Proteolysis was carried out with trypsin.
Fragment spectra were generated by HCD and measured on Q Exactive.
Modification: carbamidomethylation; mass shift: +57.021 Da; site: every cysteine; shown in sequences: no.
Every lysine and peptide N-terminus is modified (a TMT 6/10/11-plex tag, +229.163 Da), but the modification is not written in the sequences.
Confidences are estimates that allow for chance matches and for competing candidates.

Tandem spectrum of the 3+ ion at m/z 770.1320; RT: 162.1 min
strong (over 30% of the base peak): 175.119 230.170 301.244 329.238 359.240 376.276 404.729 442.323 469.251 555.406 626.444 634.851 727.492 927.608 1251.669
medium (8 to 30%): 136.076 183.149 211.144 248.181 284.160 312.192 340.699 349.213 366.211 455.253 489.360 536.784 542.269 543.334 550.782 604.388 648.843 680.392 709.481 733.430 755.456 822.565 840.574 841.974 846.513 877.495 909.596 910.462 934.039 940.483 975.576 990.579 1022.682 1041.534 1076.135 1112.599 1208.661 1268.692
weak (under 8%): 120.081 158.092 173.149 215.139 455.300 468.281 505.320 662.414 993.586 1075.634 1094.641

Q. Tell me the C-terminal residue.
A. R, that is, arginine.

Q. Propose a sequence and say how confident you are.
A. VLLATLSIPITPERTDIAR
Assignment confidence: 0.99

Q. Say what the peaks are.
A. y1 (175.119), y3 (359.240), y6++ (366.211), y11 (1268.692), y11++ (634.851), y15++ (841.974), y16++ (877.495), y17++ (934.039), y18++ (990.579), b1 (329.238), b2 (442.323), b3 (555.406), b4 (626.444), b5 (727.492), b6 (840.574), b7 (927.608), b16++ (975.576), y1-NH3 (158.092), y8-NH3 (940.483), y9-NH3 (1041.534), y11-NH3 (1251.669), b5-H2O (709.481), b6-H2O (822.565), b7-H2O (909.596), b8-H2O (1022.682), a1 (301.244), internal IP-CO (183.149), internal IP (211.144), internal TL (215.139), internal PIT (312.192), whole tag (230.170)